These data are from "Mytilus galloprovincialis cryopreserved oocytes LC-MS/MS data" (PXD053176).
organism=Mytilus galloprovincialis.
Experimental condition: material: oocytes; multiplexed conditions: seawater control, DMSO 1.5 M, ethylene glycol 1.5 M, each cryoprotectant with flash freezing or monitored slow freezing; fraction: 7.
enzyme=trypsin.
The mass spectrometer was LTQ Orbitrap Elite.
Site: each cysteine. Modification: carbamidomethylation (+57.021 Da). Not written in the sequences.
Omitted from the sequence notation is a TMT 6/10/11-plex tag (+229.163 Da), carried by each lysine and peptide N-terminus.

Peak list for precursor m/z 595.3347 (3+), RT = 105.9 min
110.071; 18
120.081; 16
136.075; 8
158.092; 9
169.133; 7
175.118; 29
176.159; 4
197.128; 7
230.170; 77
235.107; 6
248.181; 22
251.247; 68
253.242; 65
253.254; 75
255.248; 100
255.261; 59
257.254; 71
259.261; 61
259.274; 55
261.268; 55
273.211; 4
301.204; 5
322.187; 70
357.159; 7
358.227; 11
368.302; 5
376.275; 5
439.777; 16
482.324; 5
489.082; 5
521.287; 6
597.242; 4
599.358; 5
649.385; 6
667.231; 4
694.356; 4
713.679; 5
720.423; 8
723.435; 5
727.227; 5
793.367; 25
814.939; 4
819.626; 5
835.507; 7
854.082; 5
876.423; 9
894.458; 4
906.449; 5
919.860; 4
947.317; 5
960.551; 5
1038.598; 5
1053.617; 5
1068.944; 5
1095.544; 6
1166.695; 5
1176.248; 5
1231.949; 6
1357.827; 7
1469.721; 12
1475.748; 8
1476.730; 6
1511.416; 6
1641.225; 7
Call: AGYKIPVCDFR, probability 0.99
Molecular formula: C76[13C]8H132N18[15N]2O20S | Matched intensity: 25% | Backbone bonds with an ion: 8 of 10 | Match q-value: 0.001 | Protein: Sphingosine-1-phosphate lyase 1 (MGAL_10B073146, A0A8B6EIK1) | Location: 321-331 | Order taken from the database: P6-V7, C8-D9
Labelled peaks: y1 = 175.118; y2 = 322.187; y4 = 597.242; y6 = 793.367; y7 = 906.449; b1 = 301.204; b2 = 358.227; b3 = 521.287; b4^2+ = 439.777; y1-17 = 158.092; a1 = 273.211; F immonium = 120.081; Y immonium = 136.075; whole tag = 230.170